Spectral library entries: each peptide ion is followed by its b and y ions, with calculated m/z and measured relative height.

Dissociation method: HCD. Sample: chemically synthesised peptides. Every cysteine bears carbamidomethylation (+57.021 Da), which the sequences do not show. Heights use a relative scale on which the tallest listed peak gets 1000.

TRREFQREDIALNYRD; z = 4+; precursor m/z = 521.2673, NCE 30
<pre>
• 406.871:1000 <b(9)(3+)>
• 567.252:154 <y(4)>
• 680.336:77 <y(5)>
• 864.457:231 <y(7)>
</pre>

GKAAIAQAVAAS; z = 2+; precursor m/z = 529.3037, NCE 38
<pre>
• 106.050:390 <y(1)>
• 177.087:590 <y(2)>
• 186.124:200 <b(2)>
• 248.124:80 <y(3)>
• 256.663:30 <b(6)(2+)>
• 257.161:120 <b(3)>
• 320.692:190 <b(7)(2+)>
• 328.198:230 <b(4)>
• 347.193:30 <y(4)>
• 356.211:220 <b(8)(2+)>
• 405.745:30 <b(9)(2+)>
• 441.282:260 <b(5)>
• 512.319:320 <b(6)>
• 617.325:10 <y(7)>
• 640.378:430 <b(7)>
• 711.415:1000 <b(8)>
• 810.483:280 <b(9)>
• 881.520:160 <b(10)>
• 952.557:30 <b(11)>
</pre>

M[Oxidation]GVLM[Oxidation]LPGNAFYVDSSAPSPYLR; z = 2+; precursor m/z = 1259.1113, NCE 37
<pre>
• 175.119:250 <y(1)>
• 205.064:260 <b(2)>
• 304.133:840 <b(3)>
• 417.217:380 <b(4)>
• 548.319:300 <y(4)>
• 564.252:190 <b(5)>
• 732.404:520 <y(6)>
• 803.441:200 <y(7)>
• 890.473:100 <y(8)>
• 977.505:1000 <y(9)>
• 1092.532:290 <y(10)>
• 1191.600:200 <y(11)>
• 1354.664:300 <y(12)>
• 1501.732:270 <y(13)>
• 1840.886:870 <y(17)>
• 1953.970:130 <y(18)>
</pre>

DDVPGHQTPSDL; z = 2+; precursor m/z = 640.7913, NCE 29
<pre>
• 132.102:150 <y(1)>
• 231.061:600 <b(2)>
• 247.129:280 <y(2)>
• 330.130:220 <b(3)>
• 334.161:50 <y(3)>
• 427.182:10 <b(4)>
• 431.214:670 <y(4)>
• 476.230:550 <y(9)(2+)>
• 525.764:60 <y(10)(2+)>
• 532.261:80 <y(5)>
• 621.263:50 <b(6)>
• 660.320:20 <y(6)>
• 749.321:90 <b(7)>
• 797.379:60 <y(7)>
• 850.369:310 <b(8)>
• 854.400:60 <y(8)>
• 951.453:1000 <y(9)>
• 1034.454:70 <b(10)>
• 1149.481:100 <b(11)>
</pre>

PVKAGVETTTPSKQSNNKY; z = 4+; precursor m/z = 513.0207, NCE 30
<pre>
• 182.081:130 <y(1)>
• 197.128:80 <b(2)>
• 276.679:70 <b(6)(2+)>
• 310.176:50 <y(2)>
• 325.223:40 <b(3)>
• 341.200:110 <b(7)(2+)>
• 355.849:90 <y(9)(3+)>
• 377.180:30 <y(6)(2+)>
• 389.532:20 <y(10)(3+)>
• 391.724:100 <b(8)(2+)>
• 396.261:20 <b(4)>
• 442.248:80 <b(9)(2+)>
• 453.282:20 <b(5)>
• 484.743:70 <y(8)(2+)>
• 492.772:60 <b(10)(2+)>
• 533.270:1000 <y(9)(2+)>
• 538.262:30 <y(4)>
• 552.350:90 <b(6)>
• 583.794:320 <y(10)(2+)>
• 618.318:110 <y(17)(3+)>
• 623.334:20 <b(18)(3+)>
• 625.294:130 <y(5)>
• 634.318:180 <y(11)(2+)>
• 648.862:20 <b(13)(2+)>
• 651.341:70 <y(18)(3+)>
• 681.393:80 <b(7)>
• 684.841:240 <y(12)(2+)>
• 749.363:90 <y(13)(2+)>
• 753.353:70 <y(6)>
• 782.441:50 <b(8)>
• 813.428:10 <b(16)(2+)>
• 827.408:20 <y(15)(2+)>
• 862.926:50 <y(16)(2+)>
• 881.448:20 <y(7)>
• 883.488:30 <b(9)>
• 968.480:30 <y(8)>
• 984.536:30 <b(10)>
• 1065.532:90 <y(9)>
</pre>

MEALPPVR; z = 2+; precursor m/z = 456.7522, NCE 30
<pre>
• 175.119:50 <y(1)>
• 234.650:110 <y(4)(2+)>
• 261.090:450 <b(2)>
• 332.127:510 <b(3)>
• 371.240:50 <y(3)>
• 468.293:1000 <y(4)>
• 581.377:170 <y(5)>
• 652.414:680 <y(6)>
• 781.457:210 <y(7)>
</pre>

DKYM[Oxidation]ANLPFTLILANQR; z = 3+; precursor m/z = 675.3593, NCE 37
<pre>
• 175.119:310 <y(1)>
• 244.129:30 <b(2)>
• 303.178:60 <y(2)>
• 370.158:30 <b(6)(2+)>
• 407.193:30 <b(3)>
• 417.220:220 <y(3)>
• 426.700:60 <b(7)(2+)>
• 475.226:40 <b(8)(2+)>
• 488.258:680 <y(4)>
• 554.228:30 <b(4)>
• 601.342:1000 <y(5)>
• 625.265:40 <b(5)>
• 714.426:700 <y(6)>
• 739.308:70 <b(6)>
• 827.510:250 <y(7)>
• 852.392:430 <b(7)>
• 928.557:190 <y(8)>
• 1075.626:60 <y(9)>
• 1096.513:40 <b(9)>
• 1172.679:40 <y(10)>
• 1197.561:50 <b(10)>
</pre>

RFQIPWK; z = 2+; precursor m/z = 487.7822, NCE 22
<pre>
• 147.113:370 <y(1)>
• 273.163:30 <b(4)(2+)>
• 321.690:120 <b(5)(2+)>
• 333.192:80 <y(2)>
• 414.729:20 <b(6)(2+)>
• 430.245:610 <y(3)>
• 432.235:110 <b(3)>
• 543.329:30 <y(4)>
• 545.319:1000 <b(4)>
• 642.372:80 <b(5)>
• 818.456:30 <y(6)>
• 828.452:590 <b(6)>
</pre>

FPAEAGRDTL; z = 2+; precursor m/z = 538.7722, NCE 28
<pre>
• 132.102:30 <y(1)>
• 245.128:130 <b(2)>
• 316.166:60 <b(3)>
• 422.701:10 <b(8)(2+)>
• 445.208:50 <b(4)>
• 465.238:1000 <y(9)(2+)>
• 473.225:50 <b(9)(2+)>
• 516.245:20 <b(5)>
• 561.299:100 <y(5)>
• 632.336:230 <y(6)>
• 761.379:260 <y(7)>
• 832.416:580 <y(8)>
• 929.469:130 <y(9)>
• 945.442:20 <b(9)>
</pre>

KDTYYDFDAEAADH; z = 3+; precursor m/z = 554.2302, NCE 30
<pre>
• 156.077:890 <y(1)>
• 173.092:80 <b(3)(2+)>
• 207.093:30 <y(4)(2+)>
• 244.129:130 <b(2)>
• 271.104:370 <y(2)>
• 307.132:80 <y(6)(2+)>
• 342.141:370 <y(3)>
• 345.177:70 <b(3)>
• 413.178:870 <y(4)>
• 438.180:50 <y(8)(2+)>
• 508.240:280 <b(4)>
• 524.717:60 <b(8)(2+)>
• 542.221:560 <y(5)>
• 613.258:470 <y(6)>
• 671.304:220 <b(5)>
• 728.285:420 <y(7)>
• 786.330:1000 <b(6)>
• 875.353:60 <y(8)>
• 933.399:130 <b(7)>
• 990.380:30 <y(9)>
• 1048.426:370 <b(8)>
• 1119.463:90 <b(9)>
</pre>

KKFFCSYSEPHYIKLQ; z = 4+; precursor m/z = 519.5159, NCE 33
<pre>
• 129.102:440 <b(2)(2+)>
• 147.076:650 <y(1)>
• 257.197:30 <b(2)>
• 260.160:190 <y(2)>
• 276.171:50 <b(4)(2+)>
• 343.191:10 <y(8)(3+)>
• 356.186:20 <b(5)(2+)>
• 388.255:210 <y(3)>
• 399.702:10 <b(6)(2+)>
• 401.235:300 <y(6)(2+)>
• 404.266:40 <b(3)>
• 426.556:20 <y(10)(3+)>
• 449.761:1000 <y(7)(2+)>
• 471.220:20 <b(11)(3+)>
• 481.234:30 <b(7)(2+)>
• 501.340:160 <y(4)>
• 508.910:20 <y(12)(3+)>
• 514.282:30 <y(8)(2+)>
• 524.750:20 <b(8)(2+)>
• 551.334:50 <b(4)>
• 557.798:410 <y(9)(2+)>
• 563.269:10 <b(13)(3+)>
• 589.271:50 <b(9)(2+)>
• 639.330:320 <y(10)(2+)>
• 643.662:20 <b(15)(3+)>
• 649.654:100 <y(15)(3+)>
• 664.403:270 <y(5)>
• 682.846:270 <y(11)(2+)>
• 706.327:40 <b(11)(2+)>
• 711.365:20 <b(5)>
• 762.861:30 <y(12)(2+)>
• 787.858:10 <b(12)(2+)>
• 798.397:30 <b(6)>
• 801.462:60 <y(6)>
• 836.395:10 <y(13)(2+)>
• 844.401:20 <b(13)(2+)>
• 898.515:100 <y(7)>
• 1114.589:20 <y(9)>
</pre>